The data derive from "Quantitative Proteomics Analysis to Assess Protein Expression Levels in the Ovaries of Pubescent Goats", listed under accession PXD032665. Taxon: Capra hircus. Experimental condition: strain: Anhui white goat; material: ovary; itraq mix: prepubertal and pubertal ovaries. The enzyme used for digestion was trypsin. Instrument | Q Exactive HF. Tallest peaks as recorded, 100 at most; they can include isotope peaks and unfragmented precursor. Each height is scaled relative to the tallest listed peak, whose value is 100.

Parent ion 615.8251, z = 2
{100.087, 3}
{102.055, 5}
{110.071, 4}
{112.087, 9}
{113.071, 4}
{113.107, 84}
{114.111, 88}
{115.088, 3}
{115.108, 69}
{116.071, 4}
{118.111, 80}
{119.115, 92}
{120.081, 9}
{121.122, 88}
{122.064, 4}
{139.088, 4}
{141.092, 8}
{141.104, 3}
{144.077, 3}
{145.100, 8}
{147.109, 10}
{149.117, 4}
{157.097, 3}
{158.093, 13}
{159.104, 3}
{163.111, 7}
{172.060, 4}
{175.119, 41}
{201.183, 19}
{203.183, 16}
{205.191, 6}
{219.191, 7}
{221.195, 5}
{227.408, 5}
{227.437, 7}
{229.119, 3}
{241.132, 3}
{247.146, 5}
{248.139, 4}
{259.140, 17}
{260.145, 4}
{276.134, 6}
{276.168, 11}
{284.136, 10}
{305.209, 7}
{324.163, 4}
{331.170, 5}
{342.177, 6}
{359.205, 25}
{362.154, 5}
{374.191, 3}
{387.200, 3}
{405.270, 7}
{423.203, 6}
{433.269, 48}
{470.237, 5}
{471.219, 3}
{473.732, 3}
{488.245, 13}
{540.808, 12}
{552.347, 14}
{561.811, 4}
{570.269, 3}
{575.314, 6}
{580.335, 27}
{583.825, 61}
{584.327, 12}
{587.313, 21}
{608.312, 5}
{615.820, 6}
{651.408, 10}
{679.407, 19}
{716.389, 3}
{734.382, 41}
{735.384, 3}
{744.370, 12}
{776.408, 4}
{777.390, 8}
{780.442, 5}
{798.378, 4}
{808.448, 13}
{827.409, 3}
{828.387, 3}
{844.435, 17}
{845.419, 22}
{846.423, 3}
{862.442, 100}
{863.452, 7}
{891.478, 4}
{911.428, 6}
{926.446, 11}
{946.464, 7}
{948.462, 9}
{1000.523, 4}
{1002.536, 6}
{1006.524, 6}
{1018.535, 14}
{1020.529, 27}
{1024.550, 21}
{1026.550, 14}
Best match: (itraq8)-QFVEM(ox)TR, 0.98
Modifications: an iTRAQ 8-plex tag on the N-terminus and oxidation on M5 | Formula: C46[13C]7H87N14[15N]O16S | Error: -2.0 ppm | Matched intensity: 62% | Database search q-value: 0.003 | Precursor neutral mass: 1229.636 Da | Residues whose order the peaks leave open: none
Peak labels: immonium E (102.055) | immonium R-17 (112.087) | tag reporter (113.107) | tag reporter (114.111) | tag reporter (115.108) | tag reporter (118.111) | tag reporter (119.115) | tag reporter (121.122) | y1-17 (158.093) | y1 (175.119) | y2-17 (259.140) | y2-17 M+1 (260.145) | y2 (276.168) | cleaved tag (305.209) | y3-64 (359.205) | a1 (405.270) | y3 (423.203) | b1 (433.269) | y4-64 (488.245) | a2 (552.347) | b2 (580.335) | p-64^2 (583.825) | p-64^2 M+1 (584.327) | y5-64 (587.313) | p^2 (615.820) | a3 (651.408) | b3 (679.407) | y6-64 (734.382) | y6-64 M+1 (735.384) | y6 (798.378) | b4 (808.448)